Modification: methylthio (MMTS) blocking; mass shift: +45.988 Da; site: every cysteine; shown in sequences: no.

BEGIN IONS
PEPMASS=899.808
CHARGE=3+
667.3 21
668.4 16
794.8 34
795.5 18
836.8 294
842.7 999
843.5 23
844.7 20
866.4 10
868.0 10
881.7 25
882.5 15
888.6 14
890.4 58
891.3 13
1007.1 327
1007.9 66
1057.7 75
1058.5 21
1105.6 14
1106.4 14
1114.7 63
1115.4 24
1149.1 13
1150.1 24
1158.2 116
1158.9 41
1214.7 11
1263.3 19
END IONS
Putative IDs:
  TAPISNTPEVVPSSVFGNAKPVDTAAK - 90%
Molecular formula: C119H193N31O40; Matched intensity: 83%; Backbone bonds with an ion: 5 of 26; From protein: RRM domain-containing protein (BEMITA_LOCUS13584, A0A9P0AN30); Order not fixed by the main ion series: T1-I4, P8-V11, P12-K27
Explained peaks: 667.3 b7-H2O, 794.8 y16^2+, 836.8 y25-H2O^3+ or y25-NH3^3+, 842.7 b17^2+ or y25^3+, 890.4 b18-H2O^2+, 1007.1 y20^2+, 1057.7 y21^2+, 1114.7 y22^2+, 1158.2 y23^2+

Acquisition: Organism(s): Bemisia tabaci. The sample: material: whole adult insects; medium: cotton seedlings. Digestion protease: trypsin. Mass spectrometer: LTQ Orbitrap Velos. Expect fragment mass errors of up to 0.5 m/z.